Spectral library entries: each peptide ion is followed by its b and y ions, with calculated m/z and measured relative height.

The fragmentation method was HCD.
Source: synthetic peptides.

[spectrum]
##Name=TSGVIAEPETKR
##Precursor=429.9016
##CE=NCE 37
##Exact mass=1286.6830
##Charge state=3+
'175.119': 24 y1+
'189.087': 13 b2+
'246.108': 8 b3+
'303.214': 5 y2+
'315.682': 29 y5++
'345.177': 4 b4+
'404.262': 22 y3+
'415.722': 2 y7++
'458.261': 1 b5+
'472.264': 2 y8++
'533.304': 17 y4+
'630.357': 100 y5+
'759.400': 20 y6+
'830.437': 47 y7+
'943.521': 13 y8+

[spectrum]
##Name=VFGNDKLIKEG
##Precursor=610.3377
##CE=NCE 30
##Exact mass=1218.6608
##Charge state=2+
'205.082': 14 y2+
'247.144': 52 b2+
'304.166': 10 b3+
'333.177': 49 y3+
'418.208': 8 b4+
'446.261': 11 y4+
'458.759': 7 y8++
'487.269': 45 y9++
'559.345': 9 y5+
'560.803': 100 y10++
'572.822': 36 b10++
'661.330': 14 b6+
'687.440': 12 y6+
'774.414': 35 b7+
'887.499': 44 b8+
'916.510': 13 y8+
'973.531': 85 y9+
'1120.600': 12 y10+

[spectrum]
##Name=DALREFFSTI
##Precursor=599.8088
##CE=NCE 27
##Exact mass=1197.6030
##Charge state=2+
'132.102': 35 y1+
'187.071': 8 b2+
'233.150': 59 y2+
'300.155': 3 b3+
'320.182': 10 y3+
'366.687': 4 b6++
'440.222': 5 b7++
'456.257': 6 b4+
'467.250': 2 y4+
'483.738': 5 b8++
'585.299': 8 b5+
'732.367': 49 b6+
'879.436': 100 b7+
'899.462': 7 y7+
'966.468': 70 b8+
'1012.546': 5 y8+
'1067.516': 54 b9+